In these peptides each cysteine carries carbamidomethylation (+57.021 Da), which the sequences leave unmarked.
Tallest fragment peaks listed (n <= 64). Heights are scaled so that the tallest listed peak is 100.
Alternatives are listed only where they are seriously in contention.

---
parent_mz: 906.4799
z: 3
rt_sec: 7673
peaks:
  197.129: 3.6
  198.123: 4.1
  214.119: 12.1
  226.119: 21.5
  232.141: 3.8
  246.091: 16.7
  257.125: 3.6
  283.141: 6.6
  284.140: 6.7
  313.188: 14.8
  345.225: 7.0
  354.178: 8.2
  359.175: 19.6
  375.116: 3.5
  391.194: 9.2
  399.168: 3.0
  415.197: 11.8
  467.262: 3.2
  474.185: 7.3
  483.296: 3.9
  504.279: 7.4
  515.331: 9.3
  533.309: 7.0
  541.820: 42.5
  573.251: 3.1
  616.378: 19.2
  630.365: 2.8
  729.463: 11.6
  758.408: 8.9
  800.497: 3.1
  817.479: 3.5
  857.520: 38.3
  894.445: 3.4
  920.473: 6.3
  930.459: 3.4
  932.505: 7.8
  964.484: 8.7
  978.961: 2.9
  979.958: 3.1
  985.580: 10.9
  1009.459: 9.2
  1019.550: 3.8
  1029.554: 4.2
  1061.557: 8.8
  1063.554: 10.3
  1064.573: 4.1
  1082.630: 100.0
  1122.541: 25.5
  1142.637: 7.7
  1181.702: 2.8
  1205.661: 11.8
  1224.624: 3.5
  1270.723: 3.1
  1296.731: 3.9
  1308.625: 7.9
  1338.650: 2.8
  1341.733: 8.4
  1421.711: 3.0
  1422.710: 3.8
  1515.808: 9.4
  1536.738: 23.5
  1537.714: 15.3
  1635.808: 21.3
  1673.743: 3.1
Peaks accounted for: {"232.141": "y2", "345.225": "y3", "515.331": "y5", "616.378": "y6", "729.463": "y7", "800.497": "y8", "857.520": "y9", "985.580": "y10", "1082.630": "y11", "541.820": "y11^2+", "1181.702": "y12", "1296.731": "y13", "375.116": "b4", "474.185": "b5", "573.251": "b6", "1009.459": "b10", "1122.541": "b11", "1308.625": "b12", "1421.711": "b13", "1536.738": "b14", "1635.808": "b15", "533.309": "y11-NH3^2+", "1064.573": "y20-NH3^2+", "197.129": "internal VP", "198.123": "internal PQ-CO", "226.119": "internal PQ", "257.125": "internal QGA", "283.141": "internal PQG", "354.178": "internal PQGA", "415.197": "internal DIW", "467.262": "internal PQGAI", "1422.710": "b13 isotope"}
Proposed peptide: GDSDVVALHDIWLDVPQGAITGIIGR (0.99)
Molecular formula: C121H193N33O38
Precursor mass error: -0.2 ppm
Explained intensity: 65%
Protein's organism: Paracoccus denitrificans
Measured neutral mass: 2716.418 Da
Order not shown by the fragments: G1-D4, A7-D10, G22-I23, G25-R26

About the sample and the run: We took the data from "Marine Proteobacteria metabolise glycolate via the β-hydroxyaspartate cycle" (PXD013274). Sample: Paracoccus denitrificans PD1222. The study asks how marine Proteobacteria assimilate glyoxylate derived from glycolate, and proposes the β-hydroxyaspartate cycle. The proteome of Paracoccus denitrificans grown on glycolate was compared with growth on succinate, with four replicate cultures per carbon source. Sample conditions: strain: PD1222; material: cells; time: mid-exponential phase; extract: SDS lysate, tryptic peptides (SP3). Proteins were proteolysed with trypsin. Acquired on Q Exactive.